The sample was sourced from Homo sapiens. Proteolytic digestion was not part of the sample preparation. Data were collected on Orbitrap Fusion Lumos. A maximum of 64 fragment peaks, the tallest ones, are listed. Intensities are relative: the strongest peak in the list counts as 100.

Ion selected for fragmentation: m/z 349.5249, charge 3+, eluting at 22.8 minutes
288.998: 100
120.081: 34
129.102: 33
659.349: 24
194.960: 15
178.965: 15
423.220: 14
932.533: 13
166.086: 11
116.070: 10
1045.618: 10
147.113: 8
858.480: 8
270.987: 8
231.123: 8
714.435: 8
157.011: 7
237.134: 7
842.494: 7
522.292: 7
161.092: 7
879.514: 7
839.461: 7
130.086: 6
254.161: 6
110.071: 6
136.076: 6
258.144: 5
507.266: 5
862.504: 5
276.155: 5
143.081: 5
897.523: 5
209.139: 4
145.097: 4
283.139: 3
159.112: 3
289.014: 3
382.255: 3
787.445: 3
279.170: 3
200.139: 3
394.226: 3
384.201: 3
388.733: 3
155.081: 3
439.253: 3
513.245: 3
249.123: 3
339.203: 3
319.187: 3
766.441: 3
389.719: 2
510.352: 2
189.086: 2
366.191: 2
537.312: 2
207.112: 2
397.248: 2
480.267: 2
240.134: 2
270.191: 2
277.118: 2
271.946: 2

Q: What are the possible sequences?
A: STAKHVFEK
Est. probability: 0.99
Alternative assignments: none

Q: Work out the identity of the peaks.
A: immonium F 120.081 | y1-H2O 129.102 | y5 659.349 | y3 423.220 | y1 147.113 | y7 858.480 | y4 522.292 | a2 161.092 | y1-NH3 130.086 | immonium H 110.071 | y2-H2O 258.144 | b5-H2O 507.266 | y2 276.155 | y6 787.445 | y6^2 394.226 | int. HVF 384.201 | int. HVFE 513.245 | b2 189.086 | y8^2 480.267

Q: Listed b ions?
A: b2.

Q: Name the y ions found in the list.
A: y1, y2, y3, y4, y5, y6, y7 and y8.

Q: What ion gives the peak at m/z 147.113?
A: What appears at m/z 147.113 is y1, namely the last residue (K), charge 1+.